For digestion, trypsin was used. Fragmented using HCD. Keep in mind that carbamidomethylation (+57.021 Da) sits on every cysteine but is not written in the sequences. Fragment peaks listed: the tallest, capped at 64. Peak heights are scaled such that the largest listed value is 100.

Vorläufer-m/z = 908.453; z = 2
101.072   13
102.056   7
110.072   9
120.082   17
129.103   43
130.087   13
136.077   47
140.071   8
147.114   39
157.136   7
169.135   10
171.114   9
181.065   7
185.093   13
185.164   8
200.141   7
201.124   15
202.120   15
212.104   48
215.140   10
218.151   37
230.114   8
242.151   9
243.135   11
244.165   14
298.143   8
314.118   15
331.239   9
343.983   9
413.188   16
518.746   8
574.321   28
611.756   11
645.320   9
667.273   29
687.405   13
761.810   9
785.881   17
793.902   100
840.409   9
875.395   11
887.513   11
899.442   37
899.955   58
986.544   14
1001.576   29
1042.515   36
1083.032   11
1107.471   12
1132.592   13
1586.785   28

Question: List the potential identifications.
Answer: QTPNNEMNSLLENIAK
Match probability: 99%

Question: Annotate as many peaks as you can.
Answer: 793.902 y14++ | 212.104 b2-H2O | 129.103 y1-H2O | 147.114 y1 | 899.442 precursor-H2O++ | 218.151 y2 | 667.273 b6-NH3 | 1001.576 y9 | 574.321 y5 | 1586.785 y14 | 202.120 a2 | 201.124 y2-NH3 | 130.087 y1-NH3 | 101.072 a1 | 1132.592 y10 | 687.405 y6 | 887.513 y8 | 243.135 int LE | 215.140 int LE-CO | 331.239 y3 | 230.114 b2 | 102.056 immonium E | 200.141 y2-H2O

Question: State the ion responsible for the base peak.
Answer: For m/z 793.902, the assignment is y14++: the last 14 residues (PNNEMNSLLENIAK), charge 2+.

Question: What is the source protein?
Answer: Mediator of RNA polymerase II transcription subunit 12 (MED12, Q93074), residues 1369 to 1384.

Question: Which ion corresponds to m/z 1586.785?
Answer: The m/z 1586.785 peak is y14, meaning the last 14 residues (PNNEMNSLLENIAK), charge 1+.

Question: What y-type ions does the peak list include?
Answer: y1, y2, y3, y5, y6, y8, y9, y10 and y14.